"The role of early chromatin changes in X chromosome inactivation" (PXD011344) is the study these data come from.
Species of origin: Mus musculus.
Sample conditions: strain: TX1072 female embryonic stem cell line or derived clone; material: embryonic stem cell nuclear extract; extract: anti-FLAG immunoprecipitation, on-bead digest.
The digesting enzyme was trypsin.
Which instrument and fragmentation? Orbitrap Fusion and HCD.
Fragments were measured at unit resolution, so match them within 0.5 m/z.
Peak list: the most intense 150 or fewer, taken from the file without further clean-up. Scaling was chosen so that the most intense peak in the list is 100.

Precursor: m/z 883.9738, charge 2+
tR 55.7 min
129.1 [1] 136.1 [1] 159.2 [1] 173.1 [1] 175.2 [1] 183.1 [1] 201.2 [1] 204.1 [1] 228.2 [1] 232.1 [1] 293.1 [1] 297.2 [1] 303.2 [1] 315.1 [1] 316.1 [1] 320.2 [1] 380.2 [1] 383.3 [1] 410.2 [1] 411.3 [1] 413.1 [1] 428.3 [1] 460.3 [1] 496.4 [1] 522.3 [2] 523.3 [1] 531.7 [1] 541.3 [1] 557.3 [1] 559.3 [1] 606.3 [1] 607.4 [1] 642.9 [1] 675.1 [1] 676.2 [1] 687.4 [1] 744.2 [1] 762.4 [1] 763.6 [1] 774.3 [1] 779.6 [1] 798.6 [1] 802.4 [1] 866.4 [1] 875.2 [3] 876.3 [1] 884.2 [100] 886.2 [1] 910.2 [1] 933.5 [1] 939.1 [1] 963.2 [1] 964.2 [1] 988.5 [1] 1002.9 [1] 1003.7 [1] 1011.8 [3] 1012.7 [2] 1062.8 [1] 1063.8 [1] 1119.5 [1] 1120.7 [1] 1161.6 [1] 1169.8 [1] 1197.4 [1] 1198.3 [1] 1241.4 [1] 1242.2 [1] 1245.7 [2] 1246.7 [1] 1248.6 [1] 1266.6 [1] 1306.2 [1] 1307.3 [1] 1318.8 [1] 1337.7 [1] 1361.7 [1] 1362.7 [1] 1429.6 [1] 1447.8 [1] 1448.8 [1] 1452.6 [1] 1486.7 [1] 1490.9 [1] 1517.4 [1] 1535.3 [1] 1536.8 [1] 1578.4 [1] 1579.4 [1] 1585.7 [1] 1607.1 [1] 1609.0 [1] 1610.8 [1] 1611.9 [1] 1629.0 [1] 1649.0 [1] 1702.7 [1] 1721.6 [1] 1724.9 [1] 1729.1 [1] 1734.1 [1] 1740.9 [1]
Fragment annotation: y1 +R = 175.2, y2 +G = 232.1, y6 = 606.3, y13 = 1245.7, y15 +SD = 1447.8, y16^2 +R = 802.4, b2 +YR = 320.2, b4 +SD = 522.3, b7 +GSL = 779.6, b11 = 1161.6, b12 +S = 1248.6, y7-H2O = 687.4, b2-NH3 = 303.2, b13-NH3 = 1318.8, p-H2O^2 = 875.2, b4+i = 523.3, y13+i = 1246.7
First choice: YRSDGSLLLGVSSLSGR, probability 0.99
Formula: C75H127N23O26
Precursor mass error: +0.4 ppm
Intensity explained: 8%
Bonds covered: 8 of 16
Protein: Methylosome protein WDR77 (Wdr77, Q99J09)
Protein's organism: Mus musculus
Precursor neutral mass: 1765.933 Da
Order not fixed by the main ion series: S3-D4, G5-L7, L8-V11, S13-S15